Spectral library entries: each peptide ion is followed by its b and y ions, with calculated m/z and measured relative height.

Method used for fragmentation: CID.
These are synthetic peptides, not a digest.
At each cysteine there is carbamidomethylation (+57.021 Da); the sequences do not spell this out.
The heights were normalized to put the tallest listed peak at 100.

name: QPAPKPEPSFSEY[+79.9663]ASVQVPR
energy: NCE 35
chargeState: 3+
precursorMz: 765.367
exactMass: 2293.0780
mz_array: [226.12,261.66,272.17,297.16,299.69,310.18,343.20,371.24,378.72,423.23,466.75,499.30,500.24,522.30,540.28,564.76,583.80,598.37,608.27,619.36,648.32,685.40,725.32,748.40,756.44,769.83,773.85,805.35,838.37,845.45,848.87,886.90,898.40,932.48,950.95,962.43,999.47,1011.96,1034.99,1060.49,1079.55,1128.51,1215.54,1362.61]
intensity_array: [5,1,72,5,3,1,3,49,7,5,4,93,34,12,6,19,8,63,50,6,10,91,15,53,100,2,23,11,1,6,9,41,12,10,5,14,66,8,29,3,5,8,14,2]
annotation: ["b2","b5²⁺","y2","b3","y5²⁺","b6²⁺","y6²⁺","y3","y7²⁺","b8²⁺","b9²⁺","y4","y8²⁺","b5","b10²⁺","y9²⁺","b11²⁺","y5","y10²⁺","b6","b12²⁺","y6","y12²⁺","b7","y7","b13²⁺","y13²⁺","b14²⁺","y14²⁺","b8","b15²⁺","y15²⁺","b16²⁺","b9","y16²⁺","b17²⁺","y8","b18²⁺","y18²⁺","b19²⁺","b10","y9","y10","y11"]

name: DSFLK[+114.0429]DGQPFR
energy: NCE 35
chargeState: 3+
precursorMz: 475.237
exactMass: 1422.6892
mz_array: [175.12,203.07,210.12,274.15,302.66,322.19,350.13,353.18,360.18,410.70,419.24,439.21,463.22,481.25,503.24,537.79,547.30,604.32,611.32,654.84,705.36,719.35,820.38,877.41,961.48,1005.46,1074.57]
intensity_array: [12,19,13,1,2,5,19,6,9,2,100,7,62,12,35,76,5,8,61,5,7,7,3,1,2,3,1]
annotation: ["y1","b2","y3²⁺","y4²⁺","y5²⁺","y2","b3","b5²⁺","y6²⁺","b6²⁺","y3","b7²⁺","b4","y7²⁺","b8²⁺","y8²⁺","y4","y5","y9²⁺","y10²⁺","b5","y6","b6","b7","y7","b8","y8"]

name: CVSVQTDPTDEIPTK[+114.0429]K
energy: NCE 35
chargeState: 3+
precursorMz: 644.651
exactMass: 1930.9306
mz_array: [260.11,294.18,347.14,350.72,415.24,446.21,472.76,490.30,523.28,571.81,574.27,587.35,629.32,675.31,679.84,700.44,743.87,790.34,793.41,829.48,836.92,886.46,893.42,944.50,988.44,1045.55,1103.47,1142.61,1232.51,1345.59]
intensity_array: [10,9,4,3,2,3,4,3,1,33,8,100,4,4,9,9,12,22,10,6,58,3,4,4,2,1,2,3,14,1]
annotation: ["b2","y4²⁺","b3","y5²⁺","y6²⁺","b4","y7²⁺","y3","y8²⁺","y9²⁺","b5","y4","y10²⁺","b6","y11²⁺","y5","y12²⁺","b7","y13²⁺","y6","y14²⁺","y15²⁺","b15²⁺","y7","b9","y8","b10","y9","b11","b12"]

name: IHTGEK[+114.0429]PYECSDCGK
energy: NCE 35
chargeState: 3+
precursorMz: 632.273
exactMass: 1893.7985
mz_array: [204.13,240.10,251.15,283.62,352.20,363.63,364.16,390.70,409.22,428.15,439.23,479.19,509.68,520.76,538.26,558.21,566.22,585.28,665.30,679.28,708.81,726.25,743.80,766.33,772.31,780.40,822.84,846.34,855.30,874.85,891.36,1018.36,1040.52,1115.41,1169.56]
intensity_array: [6,1,57,3,9,3,41,13,3,4,2,19,4,19,14,58,33,35,13,36,14,56,9,22,59,30,100,9,34,5,11,6,2,30,1]
annotation: ["y2","y4²⁺","b2","y5²⁺","b3","y6²⁺","y3","b6²⁺","b4","y7²⁺","b7²⁺","y4","y8²⁺","b8²⁺","b5","y9²⁺","y5","b9²⁺","b10²⁺","y10²⁺","b11²⁺","y6","y11²⁺","b12²⁺","y12²⁺","b6","y13²⁺","b13²⁺","y7","b14²⁺","y14²⁺","y8","b8","y9","b9"]

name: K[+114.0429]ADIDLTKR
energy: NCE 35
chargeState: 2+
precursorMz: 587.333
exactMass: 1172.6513
mz_array: [175.12,303.21,314.18,316.69,385.71,404.26,429.21,430.75,466.26,500.28,517.35,542.29,632.37,657.32,745.46,770.40,860.48,871.45,931.52,999.55]
intensity_array: [8,7,33,1,1,20,55,5,6,3,72,24,48,33,75,11,100,8,21,10]
annotation: ["y1","y2","b2","y5²⁺","b6²⁺","y3","b3","y7²⁺","y8²⁺","b8²⁺","y4","b4","y5","b5","y6","b6","y7","b7","y8","b8"]

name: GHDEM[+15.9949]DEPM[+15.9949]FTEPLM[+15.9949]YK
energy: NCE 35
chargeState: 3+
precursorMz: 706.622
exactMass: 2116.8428
mz_array: [310.18,334.18,398.70,415.63,439.16,449.22,457.21,464.16,522.76,537.68,570.30,586.19,596.27,611.21,644.80,661.74,667.35,726.26,766.84,774.78,796.39,830.26,831.33,840.35,897.44,904.88,927.31,962.39,986.38,1044.51,1074.35,1191.54,1221.42,1288.60,1451.51]
intensity_array: [9,3,1,2,2,4,7,6,7,21,5,3,3,37,100,50,82,51,3,4,35,57,20,3,30,16,6,4,9,23,10,2,3,2,2]
annotation: ["y2","y5²⁺","y6²⁺","b7²⁺","b4","y7²⁺","y3","b8²⁺","y8²⁺","b9²⁺","y4","b5","y9²⁺","b10²⁺","y10²⁺","b11²⁺","y5","b12²⁺","y12²⁺","b13²⁺","y6","b7","b14²⁺","y13²⁺","y7","y14²⁺","b8","y15²⁺","b16²⁺","y8","b9","y9","b10","y10","b12"]

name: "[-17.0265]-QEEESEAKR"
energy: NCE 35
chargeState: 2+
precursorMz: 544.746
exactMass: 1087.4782
mz_array: [175.12,241.08,295.67,303.21,360.19,370.12,374.25,424.71,457.69,499.17,503.29,586.20,590.33,715.24,719.37,786.28,848.41]
intensity_array: [19,46,7,15,21,24,59,24,1,21,34,7,100,1,23,2,4]
annotation: ["y1","b2","y5²⁺","y2","y6²⁺","b3","y3","y7²⁺","b8²⁺","b4","y4","b5","y5","b6","y6","b7","y7"]

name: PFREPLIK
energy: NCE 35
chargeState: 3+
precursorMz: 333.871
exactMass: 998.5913
mz_array: [147.11,187.14,201.12,235.67,245.13,260.20,265.64,314.17,370.71,373.28,378.24,401.23,427.25,451.78,470.33,530.27,627.32,740.41]
intensity_array: [15,1,5,5,3,10,35,8,36,3,20,1,21,100,22,5,2,6]
annotation: ["y1","y3²⁺","b3²⁺","y4²⁺","b2","y2","b4²⁺","b5²⁺","b6²⁺","y3","y6²⁺","b3","b7²⁺","y7²⁺","y4","b4","b5","b6"]

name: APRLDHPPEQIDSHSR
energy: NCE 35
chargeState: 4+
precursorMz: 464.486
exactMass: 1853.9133
mz_array: [200.11,243.62,262.15,301.14,345.69,356.84,381.20,389.19,394.21,399.21,434.88,442.74,486.24,507.26,531.93,534.76,553.31,562.95,571.29,583.28,595.30,601.27,627.83,685.35,690.37,714.35,728.86]
intensity_array: [5,37,10,1,11,2,1,100,3,4,4,1,8,4,2,16,5,3,12,14,2,7,4,26,33,1,2]
annotation: ["y3²⁺","y4²⁺","y2","y5²⁺","b6²⁺","y9³⁺","b10³⁺","y10³⁺","b7²⁺","y3","y11³⁺","b8²⁺","y4","b9²⁺","b14³⁺","y9²⁺","b5","y14³⁺","b10²⁺","y10²⁺","y15³⁺","y5","b11²⁺","b12²⁺","b6","y6","b13²⁺"]

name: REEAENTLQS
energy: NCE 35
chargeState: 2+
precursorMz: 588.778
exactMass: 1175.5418
mz_array: [234.11,347.19,415.19,415.69,448.24,472.23,486.23,536.26,562.28,615.27,729.32,830.36,943.45]
intensity_array: [16,3,3,6,2,29,1,100,7,7,6,16,50]
annotation: ["y2","y3","b3","b7²⁺","y4","b8²⁺","b4","b9²⁺","y5","b5","b6","b7","b8"]

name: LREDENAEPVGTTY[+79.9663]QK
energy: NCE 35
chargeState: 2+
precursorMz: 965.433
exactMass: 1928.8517
mz_array: [399.24,514.26,518.20,619.25,643.30,644.28,720.30,757.35,777.32,828.38,830.84,876.39,892.38,908.89,957.43,973.44,1054.48,1153.55,1173.52,1210.57,1287.56,1311.62,1412.67,1416.60,1531.63,1655.69,1660.67,1783.75]
intensity_array: [2,19,8,10,9,3,6,8,30,23,2,5,3,8,100,28,3,50,6,8,5,8,5,5,2,3,1,2]
annotation: ["b3","b4","y3","y4","b5","y11²⁺","y5","b6","y6","b7","y14²⁺","y7","b15²⁺","y15²⁺","b8","y8","b9","b10","y10","b11","y11","b12","b13","y12","y13","b14","y14","b15"]

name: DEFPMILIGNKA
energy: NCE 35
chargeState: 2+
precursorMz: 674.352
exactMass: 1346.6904
mz_array: [218.15,245.08,332.19,389.21,392.15,478.78,489.20,502.30,552.32,615.38,616.84,620.24,629.83,728.47,733.32,846.41,859.51,956.56,959.49,1016.51,1103.63,1130.56]
intensity_array: [2,9,8,12,7,5,9,19,22,29,10,20,100,3,14,16,17,41,18,12,7,11]
annotation: ["y2","b2","y3","y4","b3","y9²⁺","b4","y5","y10²⁺","y6","y11²⁺","b5","b11²⁺","y7","b6","b7","y8","y9","b8","b9","y10","b10"]

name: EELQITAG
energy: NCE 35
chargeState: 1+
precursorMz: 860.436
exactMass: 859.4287
mz_array: [259.09,372.18,489.27,500.24,602.35,613.32,714.37,785.40]
intensity_array: [1,5,3,10,4,38,31,100]
annotation: ["b2","b3","y5","b4","y6","b5","b6","b7"]

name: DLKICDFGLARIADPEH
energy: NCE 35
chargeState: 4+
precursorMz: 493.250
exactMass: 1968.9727
mz_array: [156.08,229.12,235.65,249.10,285.12,303.49,315.67,341.16,357.21,360.19,373.18,382.17,409.22,419.21,430.56,446.72,454.73,468.26,470.30,475.23,497.20,500.90,511.27,530.28,531.77,538.60,539.79,562.63,567.29,568.24,581.29,605.64,613.32,618.99,630.33,645.34,670.83,681.32,701.88,745.35,794.91,892.42,949.44]
intensity_array: [6,10,2,1,1,1,3,5,2,5,9,10,18,4,5,25,72,3,9,32,1,3,27,5,7,7,100,1,3,3,49,2,21,3,4,3,8,3,3,23,1,1,3]
annotation: ["y1","b2","b4²⁺","y4²⁺","y2","y8³⁺","b5²⁺","y6²⁺","b3","y10³⁺","b6²⁺","y3","y11³⁺","y7²⁺","b11³⁺","b7²⁺","y8²⁺","b12³⁺","b4","b8²⁺","y4","y13³⁺","y9²⁺","b14³⁺","b9²⁺","y14³⁺","y10²⁺","b15³⁺","b10²⁺","y5","y15³⁺","b16³⁺","y11²⁺","y16³⁺","b5","b11²⁺","y12²⁺","y6","b12²⁺","b6","b14²⁺","b7","b8"]